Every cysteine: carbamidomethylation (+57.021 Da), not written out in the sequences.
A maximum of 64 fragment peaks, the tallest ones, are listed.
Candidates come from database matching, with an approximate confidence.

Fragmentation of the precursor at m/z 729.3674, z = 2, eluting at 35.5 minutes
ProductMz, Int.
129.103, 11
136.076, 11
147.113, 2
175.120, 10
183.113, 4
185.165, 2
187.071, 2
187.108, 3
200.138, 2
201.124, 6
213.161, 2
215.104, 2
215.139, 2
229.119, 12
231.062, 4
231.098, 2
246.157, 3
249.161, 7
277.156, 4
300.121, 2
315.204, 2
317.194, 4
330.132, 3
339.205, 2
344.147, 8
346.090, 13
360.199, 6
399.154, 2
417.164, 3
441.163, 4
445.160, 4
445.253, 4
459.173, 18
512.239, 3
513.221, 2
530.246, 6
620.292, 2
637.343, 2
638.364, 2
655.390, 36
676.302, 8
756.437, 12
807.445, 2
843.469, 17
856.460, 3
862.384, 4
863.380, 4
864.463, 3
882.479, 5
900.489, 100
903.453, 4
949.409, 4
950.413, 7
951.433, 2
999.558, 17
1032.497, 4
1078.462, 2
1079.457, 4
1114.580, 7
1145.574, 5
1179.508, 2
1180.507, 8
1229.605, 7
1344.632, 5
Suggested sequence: LN(deam)N(deam)DVGSTPIQAAR
Estimated confidence: secure, 99%
Other contenders: none close
PTMs: deamidation on N2 and deamidation on N3; Monoisotopic mass: 1456.7158 Da; Mass error: +3.1 ppm; Bond coverage: 12 of 13; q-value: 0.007; Precursor neutral mass: 1456.720 Da
Peak identities: 175.120 y1+ | 187.108 internal-DV-CO | 201.124 a2+ | 215.104 internal-DV | 229.119 b2+ | 231.062 internal-N(deam)N(deam) | 246.157 y2+ | 317.194 y3+ | 330.132 internal-N(deam)DV | 339.205 internal-PIQ | 344.147 b3+ | 346.090 internal-N(deam)N(deam)D | 441.163 b4-H2O+ | 445.160 internal-N(deam)N(deam)DV | 445.253 y4+ | 459.173 b4+ | 638.364 y6-NH3+ | 655.390 y6+ | 756.437 y7+ | 843.469 y8+ | 882.479 y9-H2O+ | 900.489 y9+ | 999.558 y10+ | 1114.580 y11+ | 1229.605 y12+ | 1344.632 y13+

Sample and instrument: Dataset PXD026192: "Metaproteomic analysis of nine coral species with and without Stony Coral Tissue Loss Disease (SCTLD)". Sample conditions: organism: Dichocoenia stokesii; material: coral nubbin (tissue with skeleton). Peptides were generated by digestion with trypsin. MS/MS acquired on Orbitrap Fusion Lumos.